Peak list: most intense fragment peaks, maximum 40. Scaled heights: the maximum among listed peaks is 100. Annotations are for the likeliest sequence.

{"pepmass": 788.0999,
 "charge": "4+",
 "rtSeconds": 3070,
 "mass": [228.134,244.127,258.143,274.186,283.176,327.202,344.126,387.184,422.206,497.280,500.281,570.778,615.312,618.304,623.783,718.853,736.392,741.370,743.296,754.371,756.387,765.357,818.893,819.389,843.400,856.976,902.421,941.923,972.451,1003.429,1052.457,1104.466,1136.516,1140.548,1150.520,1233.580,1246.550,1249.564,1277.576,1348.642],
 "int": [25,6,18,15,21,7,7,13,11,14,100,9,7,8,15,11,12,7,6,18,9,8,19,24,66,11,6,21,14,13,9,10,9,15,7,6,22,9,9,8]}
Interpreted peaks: 244.127 (b3+); 274.186 (y2+); 344.126 (internal-PMD); 422.206 (y7++); 500.281 (y4+); 570.778 (b12++); 615.312 (y5+); 718.853 (b16++); 754.371 (b17++); 818.893 (b18++); 819.389 (b18++ iso1); 843.400 (y7+); 941.923 (b20++); 972.451 (b10+); 1003.429 (y8+); 1140.548 (b12+); 1348.642 (b15-NH3+)
Possible sequences:
1. TAAQPSHAHAPAPAGAAEMDYTC(+57.02)PMDPEVR 0.90
Modified residues: carbamidomethylation on C23; Formula: C132H201N39O45S3; Theoretical neutral mass: 3148.3801 Da; Precursor error: -3.0 ppm; Observed mass: 3148.370 Da; Residues whose order the peaks leave open: T1-A3, Q4-A10, P11-A12, P13-A16, M19-D20, Y21-T22, P24-M25, P27-E28, V29-R30

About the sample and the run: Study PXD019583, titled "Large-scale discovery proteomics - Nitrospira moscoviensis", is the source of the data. The biological material was derived from Nitrospira moscoviensis. Recorded for this sample: run type: fraction series; strain: M-1; genome: NZ_CP011801.1; material: cells; medium: NOB mineral salts medium with nitrite; setting: membrane bioreactor, steady state; extract: soluble protein fraction, high pH reversed-phase fractionated; fraction: high pH fraction 3. Enzymatic digestion was performed using trypsin. Acquisition was done on Q Exactive.